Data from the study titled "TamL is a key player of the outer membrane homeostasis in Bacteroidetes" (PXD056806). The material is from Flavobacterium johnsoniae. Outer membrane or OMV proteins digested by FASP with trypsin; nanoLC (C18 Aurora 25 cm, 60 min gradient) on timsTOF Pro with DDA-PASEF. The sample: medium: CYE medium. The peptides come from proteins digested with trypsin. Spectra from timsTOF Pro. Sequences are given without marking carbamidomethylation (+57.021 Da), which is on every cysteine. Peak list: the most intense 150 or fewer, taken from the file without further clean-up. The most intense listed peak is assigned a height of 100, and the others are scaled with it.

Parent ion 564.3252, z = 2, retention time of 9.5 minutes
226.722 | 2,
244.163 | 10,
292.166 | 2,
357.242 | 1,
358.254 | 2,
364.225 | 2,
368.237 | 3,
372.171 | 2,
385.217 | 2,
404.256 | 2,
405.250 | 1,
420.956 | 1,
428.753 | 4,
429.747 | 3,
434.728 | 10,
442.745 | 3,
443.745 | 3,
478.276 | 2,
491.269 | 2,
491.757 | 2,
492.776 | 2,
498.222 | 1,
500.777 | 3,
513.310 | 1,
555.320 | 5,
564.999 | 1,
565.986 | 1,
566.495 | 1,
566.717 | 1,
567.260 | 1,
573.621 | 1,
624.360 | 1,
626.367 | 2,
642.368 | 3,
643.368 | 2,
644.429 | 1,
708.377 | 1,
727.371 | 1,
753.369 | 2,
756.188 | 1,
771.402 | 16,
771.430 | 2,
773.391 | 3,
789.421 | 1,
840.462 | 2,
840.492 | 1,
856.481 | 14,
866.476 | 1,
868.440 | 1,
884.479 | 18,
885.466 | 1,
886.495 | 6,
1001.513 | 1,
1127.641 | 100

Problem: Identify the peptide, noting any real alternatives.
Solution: LRDKEEIPK
Confidence in the match: very high, 99%

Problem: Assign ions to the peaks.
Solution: y2 (244.163); y3 (357.242); b3 (385.217); b7^2+ (442.745); b8^2+ (491.269); b4 (513.310); precursor-H2O^2+ (555.320); b6 (771.402); a7 (856.481); b7-H2O (866.476); b7 (884.479); precursor (1127.641)

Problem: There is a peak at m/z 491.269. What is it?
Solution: The peak at m/z 491.269 comes from b8^2+, that is, the first 8 residues (LRDKEEIP), charge 2+.

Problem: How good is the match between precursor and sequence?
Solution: The m/z should be 564.3246 in theory, so the error is +1.1 ppm.

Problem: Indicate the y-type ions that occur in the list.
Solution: y2 and y3.